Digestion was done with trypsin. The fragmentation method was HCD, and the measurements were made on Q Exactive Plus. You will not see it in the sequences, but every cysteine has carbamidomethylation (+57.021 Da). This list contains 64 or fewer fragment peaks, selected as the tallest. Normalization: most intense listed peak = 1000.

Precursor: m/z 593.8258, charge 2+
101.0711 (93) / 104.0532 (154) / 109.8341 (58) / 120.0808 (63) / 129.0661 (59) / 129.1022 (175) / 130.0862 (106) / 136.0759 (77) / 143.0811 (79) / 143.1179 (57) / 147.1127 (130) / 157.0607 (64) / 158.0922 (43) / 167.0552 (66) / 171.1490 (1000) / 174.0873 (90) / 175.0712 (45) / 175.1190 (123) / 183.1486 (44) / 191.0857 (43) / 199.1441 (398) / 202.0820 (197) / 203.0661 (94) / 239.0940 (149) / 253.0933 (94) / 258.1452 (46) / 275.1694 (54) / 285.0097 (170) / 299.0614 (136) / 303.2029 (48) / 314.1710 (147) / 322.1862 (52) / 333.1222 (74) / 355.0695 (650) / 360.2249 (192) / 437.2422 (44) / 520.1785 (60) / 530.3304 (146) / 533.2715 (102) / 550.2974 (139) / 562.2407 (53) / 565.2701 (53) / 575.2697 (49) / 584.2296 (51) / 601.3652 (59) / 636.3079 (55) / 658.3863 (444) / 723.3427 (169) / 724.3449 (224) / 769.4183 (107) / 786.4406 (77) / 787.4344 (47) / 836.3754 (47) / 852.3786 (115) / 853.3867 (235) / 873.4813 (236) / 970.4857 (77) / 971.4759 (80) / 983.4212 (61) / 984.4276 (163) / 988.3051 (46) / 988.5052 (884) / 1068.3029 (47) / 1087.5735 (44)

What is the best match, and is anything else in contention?
1) VVDSQGAGIGGVK 0.99

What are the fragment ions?
171.1490 = a2, 988.5052 = y11, 658.3863 = y8, 199.1441 = b2, 873.4813 = y10, 360.2249 = y4, 129.1022 = y1-H2O, 314.1710 = b3, 530.3304 = y6, 147.1127 = y1, 769.4183 = y9-NH3, 130.0862 = y1-NH3, 203.0661 = DS internal, 101.0711 = imm Q, 971.4759 = y11-NH3, 970.4857 = y11-H2O, 786.4406 = y9, 129.0661 = GA internal, 601.3652 = y7, 303.2029 = y3, 175.0712 = DS-CO internal, 1087.5735 = y12, 437.2422 = y10^2
Looks chimeric with: NSMESANEFR [z=2] - 175.1190 = y1, 202.0820 = b2, 322.1862 = y2, 333.1222 = b3, 565.2701 = y4, 636.3079 = y5, 723.3427 = y6, 852.3786 = y7, 983.4212 = y8